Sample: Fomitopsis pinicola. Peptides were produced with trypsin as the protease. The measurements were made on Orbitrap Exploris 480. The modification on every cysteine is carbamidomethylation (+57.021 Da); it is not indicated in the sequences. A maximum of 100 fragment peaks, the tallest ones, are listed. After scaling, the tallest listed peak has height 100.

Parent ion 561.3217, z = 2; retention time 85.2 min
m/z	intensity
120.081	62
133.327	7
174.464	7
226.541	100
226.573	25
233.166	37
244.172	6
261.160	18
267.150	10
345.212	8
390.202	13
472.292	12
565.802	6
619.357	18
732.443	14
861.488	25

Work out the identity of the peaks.
472.292 y4; 619.357 y5 +F; 732.443 y6 +L; 861.488 y7 +E; 261.160 b2 +FL; 390.202 b3 +E; 233.166 a2; 120.081 imm F

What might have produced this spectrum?
FLELFTVPR, 99%

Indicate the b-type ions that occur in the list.
b2 and b3.